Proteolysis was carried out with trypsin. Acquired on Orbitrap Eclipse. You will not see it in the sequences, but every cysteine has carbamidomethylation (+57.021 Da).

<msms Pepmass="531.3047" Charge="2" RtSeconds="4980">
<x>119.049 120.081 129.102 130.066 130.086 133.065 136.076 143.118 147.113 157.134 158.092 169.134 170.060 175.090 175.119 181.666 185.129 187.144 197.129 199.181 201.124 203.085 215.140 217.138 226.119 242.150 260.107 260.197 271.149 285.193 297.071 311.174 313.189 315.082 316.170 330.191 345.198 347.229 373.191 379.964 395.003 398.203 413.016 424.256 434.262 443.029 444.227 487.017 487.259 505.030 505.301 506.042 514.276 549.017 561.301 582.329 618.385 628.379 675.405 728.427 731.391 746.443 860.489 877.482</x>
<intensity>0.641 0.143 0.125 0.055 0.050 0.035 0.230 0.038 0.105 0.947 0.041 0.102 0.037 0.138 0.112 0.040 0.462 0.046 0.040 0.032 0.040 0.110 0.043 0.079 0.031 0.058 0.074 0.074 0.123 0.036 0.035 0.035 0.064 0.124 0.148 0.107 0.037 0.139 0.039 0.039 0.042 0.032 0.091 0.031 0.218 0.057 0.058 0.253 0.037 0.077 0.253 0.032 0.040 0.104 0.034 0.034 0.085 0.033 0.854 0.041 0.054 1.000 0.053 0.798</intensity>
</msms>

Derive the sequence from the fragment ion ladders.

The neutral mass calculated from the precursor m/z 531.3047 and charge 2+ is 1060.595 Da.

The y ions, taken from the C-terminus, build up from water plus a proton (19.018):
y1 147.113: +128.095 = K
y2 260.197: +113.084 = L/I
y3 347.229: +87.032 = S
y4 434.262: +87.033 = S
y5 505.301: +71.039 = A
y6 618.385: +113.084 = L/I
y7 675.405: +57.020 = G
y8 746.443: +71.038 = A
y9 877.482: +131.039 = M
From the end of the y ladder to the whole peptide (MH+): 184.12 = maybe A + L/I; order not shown

The b-ion series, read from the N-terminus, with a start of 1.007 (one proton):
b2 185.129: +184.122 = maybe A + L/I; order not shown
b3 316.170: +131.041 = M
b? 444.227: +128.057 = maybe Q, or A + G; order not shown

Combined: <184.122>MAGLASSLK. These steps give only the mass of each gap. L is written for L/I.

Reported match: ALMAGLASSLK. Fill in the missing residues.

- AL: calculated 184.121, observed 184.122
Whole peptide: calculated 1060.595 Da, measured 1060.595.

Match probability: 99%
Peak annotations: 147.113 y1; 260.197 y2; 347.229 y3; 434.262 y4; 505.301 y5; 618.385 y6; 675.405 y7; 746.443 y8; 877.482 y9; 185.129 b2; 316.170 b3; 444.227 b5; 129.102 y1-H2O; 130.086 y1-NH3; 728.427 y8-H2O; 157.134 a2; 175.090 int MA-CO; 201.124 int SL; 203.085 int MA; 242.150 int AGL; 260.107 int MAG; 313.189 int AGLA; 373.191 int LMAG